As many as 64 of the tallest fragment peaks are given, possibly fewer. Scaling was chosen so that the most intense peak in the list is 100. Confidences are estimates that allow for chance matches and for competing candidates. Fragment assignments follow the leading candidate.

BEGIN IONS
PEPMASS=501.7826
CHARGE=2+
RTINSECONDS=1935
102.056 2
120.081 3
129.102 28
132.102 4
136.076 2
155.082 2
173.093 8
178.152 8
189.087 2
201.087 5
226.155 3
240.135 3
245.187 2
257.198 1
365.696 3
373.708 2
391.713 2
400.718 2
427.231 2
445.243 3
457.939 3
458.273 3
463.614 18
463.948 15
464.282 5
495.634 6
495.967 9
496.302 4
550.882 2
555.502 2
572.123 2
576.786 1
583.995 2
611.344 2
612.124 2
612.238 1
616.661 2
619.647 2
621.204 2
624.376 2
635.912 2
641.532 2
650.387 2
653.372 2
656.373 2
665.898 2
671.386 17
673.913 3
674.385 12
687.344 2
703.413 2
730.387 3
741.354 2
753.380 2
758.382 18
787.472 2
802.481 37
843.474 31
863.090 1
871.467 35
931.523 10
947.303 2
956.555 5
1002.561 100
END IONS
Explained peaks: 132.102: y1, 245.187: y2, 674.385: y6, 802.481: y7, 931.523: y8, 201.087: b2, 687.344: b6, 758.382: b7, 871.467: b8, 656.373: y6-H2O, 741.354: b7-NH3, 427.231: b8-H2O^2, 173.093: a2, 730.387: a7, 843.474: a8, 1002.561: precursor, 102.056: imm. E
Putative peptide: AEKDRSALL, confident
Formula: C42H75N13O15
Theoretical neutral mass: 1001.5506 Da
Mass error: +0.1 ppm
Share of listed intensity explained: 59%
Cleavages seen: 6 of 8
Source protein: Pericentrin (PCNT, O95613)
Order not fixed by the main ion series: D4-S6

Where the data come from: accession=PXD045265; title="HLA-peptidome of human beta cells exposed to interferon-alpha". Sample: Homo sapiens. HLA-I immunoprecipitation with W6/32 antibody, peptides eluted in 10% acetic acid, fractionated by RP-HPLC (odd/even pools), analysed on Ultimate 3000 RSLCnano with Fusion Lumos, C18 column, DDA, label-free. Conditions of this sample: strain: ECN90 beta-cell line; material: pancreatic beta cells; treatment: interferon-alpha; fraction: even HPLC fractions pool. Digestion protocol: none (no protease).